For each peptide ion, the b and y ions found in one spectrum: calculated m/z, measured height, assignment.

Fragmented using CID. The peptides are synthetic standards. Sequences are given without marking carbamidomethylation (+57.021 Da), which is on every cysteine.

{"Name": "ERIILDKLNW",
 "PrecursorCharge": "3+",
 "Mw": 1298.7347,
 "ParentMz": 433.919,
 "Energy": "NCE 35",
 "ms2": [[200.121, 0.65, "b_3++"], [205.097, 42.16, "y_1"], [256.663, 13.04, "b_4++"], [280.663, 0.52, "y_4++"], [286.151, 2.80, "b_2"], [313.205, 54.49, "b_5++"], [319.140, 7.14, "y_2"], [338.177, 9.94, "y_5++"], [370.719, 5.05, "b_6++"], [394.719, 53.56, "y_6++"], [399.235, 26.07, "b_3"], [432.224, 0.08, "y_3"], [451.261, 2.85, "y_7++"], [491.308, 10.54, "b_8++"], [507.803, 0.47, "y_8++"], [512.319, 79.93, "b_4"], [548.330, 85.55, "b_9++"], [560.319, 11.80, "y_4"], [585.853, 7.14, "y_9++"], [625.403, 7.10, "b_5"], [675.346, 100.00, "y_5"], [740.430, 4.10, "b_6"], [788.430, 28.69, "y_6"], [868.525, 0.40, "b_7"], [901.514, 0.06, "y_7"]]}

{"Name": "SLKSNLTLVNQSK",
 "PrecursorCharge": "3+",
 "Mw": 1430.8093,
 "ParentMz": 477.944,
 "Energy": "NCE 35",
 "ms2": [[147.113, 1.28, "y_1"], [165.113, 0.12, "b_3++"], [201.123, 4.74, "b_2"], [234.145, 7.43, "y_2"], [238.627, 0.67, "y_4++"], [265.650, 0.15, "b_5++"], [288.161, 10.53, "y_5++"], [322.192, 9.05, "b_6++"], [329.218, 10.08, "b_3"], [344.703, 38.77, "y_6++"], [362.203, 3.07, "y_3"], [372.716, 65.58, "b_7++"], [395.227, 25.98, "y_7++"], [416.250, 3.37, "b_4"], [429.258, 28.91, "b_8++"], [451.769, 0.97, "y_8++"], [476.246, 0.91, "y_4"], [530.293, 9.65, "b_5"], [535.814, 3.00, "b_10++"], [575.315, 100.00, "y_5"], [599.843, 6.66, "b_11++"], [616.354, 11.19, "y_11++"], [643.359, 33.81, "b_12++"], [643.377, 33.81, "b_6"], [672.896, 0.95, "y_12++"], [688.399, 65.33, "y_6"], [744.425, 26.34, "b_7"], [789.446, 11.28, "y_7"], [857.509, 13.07, "b_8"], [956.578, 0.31, "b_9"]]}

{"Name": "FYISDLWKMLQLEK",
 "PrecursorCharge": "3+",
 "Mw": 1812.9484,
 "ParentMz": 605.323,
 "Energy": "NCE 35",
 "ms2": [[195.123, 0.01, "y_3++"], [259.153, 0.01, "y_4++"], [276.155, 0.04, "y_2"], [311.139, 6.43, "b_2"], [381.215, 0.07, "y_6++"], [389.239, 0.20, "y_3"], [424.223, 0.76, "b_3"], [445.262, 0.31, "y_7++"], [511.255, 0.14, "b_4"], [517.298, 0.29, "y_4"], [527.274, 0.08, "b_8++"], [538.302, 0.43, "y_8++"], [592.794, 0.16, "b_9++"], [594.844, 1.28, "y_9++"], [626.282, 0.21, "b_5"], [630.382, 0.34, "y_5"], [649.336, 0.14, "b_10++"], [652.358, 1.33, "y_10++"], [695.874, 14.38, "y_11++"], [713.365, 0.07, "b_11++"], [739.366, 0.11, "b_6"], [752.416, 100.00, "y_12++"], [761.423, 0.70, "y_6"], [833.947, 10.03, "y_13++"], [834.429, 10.03, "b_13++"], [889.518, 0.23, "y_7"], [925.445, 0.26, "b_7"], [1053.540, 0.04, "b_8"], [1075.597, 0.11, "y_8"], [1184.581, 0.06, "b_9"], [1188.681, 0.01, "y_9"], [1297.665, 0.04, "b_10"], [1303.708, 0.01, "y_10"], [1390.740, 0.01, "y_11"], [1425.724, 0.02, "b_11"]]}

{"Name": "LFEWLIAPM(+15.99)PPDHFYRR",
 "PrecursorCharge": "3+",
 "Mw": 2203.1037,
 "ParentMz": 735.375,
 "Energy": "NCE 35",
 "ms2": [[261.160, 6.44, "b_2"], [321.180, 0.24, "y_4++"], [331.220, 2.14, "y_2"], [390.202, 6.87, "b_3"], [447.222, 1.98, "y_6++"], [494.283, 1.20, "y_3"], [495.749, 0.97, "y_7++"], [544.275, 6.03, "y_8++"], [576.282, 12.66, "b_4"], [617.793, 1.95, "y_9++"], [641.352, 2.13, "y_4"], [666.319, 64.50, "y_10++"], [689.366, 26.39, "b_5"], [701.838, 64.01, "y_11++"], [758.380, 100.00, "y_12++"], [778.411, 3.67, "y_5"], [802.450, 14.62, "b_6"], [814.922, 47.07, "y_13++"], [855.921, 1.65, "b_14++"], [873.487, 13.04, "b_7"], [893.438, 2.28, "y_6"], [907.962, 31.67, "y_14++"], [937.453, 0.76, "b_15++"], [970.540, 1.24, "b_8"], [972.483, 20.98, "y_15++"], [990.490, 0.80, "y_7"], [1015.503, 1.30, "b_16++"], [1046.017, 0.83, "y_16++"], [1087.543, 0.62, "y_8"], [1117.575, 0.61, "b_9"], [1214.628, 0.61, "b_10"], [1234.579, 0.24, "y_9"], [1311.681, 0.31, "b_11"], [1426.708, 0.11, "b_12"]]}

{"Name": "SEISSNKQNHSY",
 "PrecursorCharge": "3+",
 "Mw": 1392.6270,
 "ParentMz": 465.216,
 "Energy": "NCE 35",
 "ms2": [[182.081, 0.50, "y_1"], [217.082, 26.03, "b_2"], [260.611, 0.05, "y_4++"], [269.113, 0.85, "y_2"], [324.640, 0.50, "y_5++"], [330.166, 4.64, "b_3"], [373.688, 0.43, "b_7++"], [388.688, 0.06, "y_6++"], [406.172, 0.28, "y_3"], [417.198, 1.28, "b_4"], [445.709, 0.55, "y_7++"], [489.225, 4.86, "y_8++"], [504.230, 0.11, "b_5"], [520.215, 0.53, "y_4"], [532.741, 30.20, "y_9++"], [563.268, 0.68, "b_10++"], [589.283, 100.00, "y_10++"], [606.784, 1.68, "b_11++"], [618.273, 0.19, "b_6"], [648.274, 0.55, "y_5"], [653.805, 3.11, "y_11++"], [746.368, 0.16, "b_7"], [776.369, 0.16, "y_6"], [890.411, 0.03, "y_7"], [977.444, 0.01, "y_8"]]}

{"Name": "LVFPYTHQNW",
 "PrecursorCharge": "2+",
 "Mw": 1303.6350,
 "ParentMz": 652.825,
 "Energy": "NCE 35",
 "ms2": [[205.097, 1.87, "y_1"], [213.160, 6.84, "b_2"], [319.140, 0.99, "y_2"], [360.228, 9.75, "b_3"], [424.688, 0.27, "y_6++"], [447.199, 0.51, "y_3"], [457.281, 0.41, "b_4"], [473.214, 5.68, "y_7++"], [546.749, 100.00, "y_8++"], [550.780, 5.96, "b_9++"], [584.258, 1.97, "y_4"], [596.283, 1.01, "y_9++"], [620.344, 2.01, "b_5"], [685.305, 3.12, "y_5"], [721.392, 1.04, "b_6"], [848.369, 1.43, "y_6"], [858.451, 0.85, "b_7"], [945.421, 44.36, "y_7"], [986.509, 1.81, "b_8"], [1092.490, 19.89, "y_8"], [1100.552, 4.38, "b_9"], [1191.558, 0.09, "y_9"]]}

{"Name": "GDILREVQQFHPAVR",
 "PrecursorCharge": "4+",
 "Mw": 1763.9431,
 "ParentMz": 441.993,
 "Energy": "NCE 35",
 "ms2": [[173.056, 4.75, "b_2"], [173.116, 4.75, "y_3++"], [175.119, 5.63, "y_1"], [193.784, 0.19, "y_5+++"], [221.642, 1.63, "y_4++"], [242.806, 0.15, "y_6+++"], [274.187, 0.87, "y_2"], [278.166, 0.57, "b_5++"], [285.493, 1.72, "y_7+++"], [286.140, 5.84, "b_3"], [290.172, 0.45, "y_5++"], [328.179, 2.64, "y_8+++"], [342.687, 1.11, "b_6++"], [345.224, 0.60, "y_3"], [361.202, 1.68, "y_9+++"], [363.706, 3.88, "y_6++"], [392.222, 9.43, "b_7++"], [399.224, 31.18, "b_4"], [404.216, 0.51, "y_10+++"], [427.735, 11.07, "y_7++"], [442.277, 0.13, "y_4"], [456.249, 39.97, "y_11+++"], [456.251, 39.97, "b_8++"], [474.249, 0.36, "b_12+++"], [491.764, 16.70, "y_8++"], [493.944, 100.00, "y_12+++"], [497.928, 0.27, "b_13+++"], [520.280, 1.31, "b_9++"], [531.639, 100.00, "y_13+++"], [541.299, 2.26, "y_9++"], [555.325, 0.88, "b_5"], [569.981, 1.37, "y_14+++"], [579.336, 0.28, "y_5"], [605.820, 1.93, "y_10++"], [684.367, 1.13, "b_6"], [726.405, 0.21, "y_6"], [740.413, 0.04, "y_12++"], [746.389, 0.07, "b_13++"], [783.436, 0.64, "b_7"], [911.495, 0.02, "b_8"]]}

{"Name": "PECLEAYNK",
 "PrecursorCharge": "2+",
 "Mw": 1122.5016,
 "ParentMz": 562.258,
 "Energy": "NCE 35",
 "ms2": [[227.103, 26.81, "b_2"], [261.156, 8.78, "y_2"], [369.195, 1.78, "y_6++"], [387.133, 26.83, "b_3"], [424.219, 13.32, "y_3"], [449.210, 3.34, "y_7++"], [495.256, 33.54, "y_4"], [500.217, 10.33, "b_4"], [624.299, 26.73, "y_5"], [629.260, 19.24, "b_5"], [700.297, 15.71, "b_6"], [737.383, 31.52, "y_6"], [863.360, 13.55, "b_7"], [897.413, 100.00, "y_7"], [977.403, 8.70, "b_8"], [1026.456, 20.45, "y_8"]]}

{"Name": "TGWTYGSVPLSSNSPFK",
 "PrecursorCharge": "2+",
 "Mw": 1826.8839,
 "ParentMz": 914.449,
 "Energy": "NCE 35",
 "ms2": [[345.156, 0.95, "b_3"], [391.234, 1.70, "y_3"], [440.232, 0.03, "y_8++"], [446.203, 1.69, "b_4"], [478.266, 1.10, "y_4"], [488.759, 0.05, "y_9++"], [538.293, 0.09, "y_10++"], [581.809, 1.15, "y_11++"], [592.309, 1.17, "y_5"], [609.267, 2.57, "b_5"], [610.320, 0.14, "y_12++"], [666.288, 1.75, "b_6"], [679.341, 3.25, "y_6"], [691.851, 0.58, "y_13++"], [742.375, 1.82, "y_14++"], [753.320, 1.69, "b_7"], [766.373, 5.28, "y_7"], [835.415, 4.39, "y_15++"], [852.389, 12.81, "b_8"], [863.925, 0.18, "y_16++"], [879.457, 0.92, "y_8"], [949.441, 0.21, "b_9"], [976.510, 100.00, "y_9"], [1062.526, 1.47, "b_10"], [1075.578, 10.51, "y_10"], [1149.557, 0.95, "b_11"], [1162.610, 7.06, "y_11"], [1219.632, 23.60, "y_12"], [1236.589, 0.39, "b_12"], [1350.632, 0.75, "b_13"], [1382.695, 9.46, "y_13"], [1437.664, 1.72, "b_14"], [1483.743, 4.80, "y_14"], [1534.717, 0.06, "b_15"], [1669.822, 0.12, "y_15"], [1681.786, 0.65, "b_16"], [1726.844, 0.01, "y_16"]]}

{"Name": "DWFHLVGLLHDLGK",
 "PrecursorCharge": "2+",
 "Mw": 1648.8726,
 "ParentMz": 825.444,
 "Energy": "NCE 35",
 "ms2": [[302.114, 5.20, "b_2"], [317.218, 13.49, "y_3"], [398.240, 4.39, "y_7++"], [428.211, 0.32, "b_7++"], [432.245, 11.51, "y_4"], [449.182, 2.31, "b_3"], [476.285, 0.53, "y_9++"], [541.295, 3.08, "b_9++"], [569.304, 27.25, "y_5"], [586.241, 31.96, "b_4"], [601.356, 27.64, "y_11++"], [609.825, 1.93, "b_10++"], [667.338, 25.85, "b_11++"], [674.890, 38.01, "y_12++"], [682.388, 29.83, "y_6"], [699.325, 62.06, "b_5"], [723.880, 23.82, "b_12++"], [752.391, 27.15, "b_13++"], [767.930, 74.07, "y_13++"], [795.472, 16.10, "y_7"], [798.393, 71.48, "b_6"], [852.494, 100.00, "y_8"], [855.415, 13.27, "b_7"], [951.562, 92.24, "y_9"], [968.499, 26.03, "b_8"], [1064.646, 51.32, "y_10"], [1081.583, 23.82, "b_9"], [1201.705, 20.58, "y_11"], [1218.642, 13.82, "b_10"], [1333.669, 22.39, "b_11"], [1348.774, 3.45, "y_12"], [1446.753, 9.25, "b_12"], [1503.774, 2.29, "b_13"]]}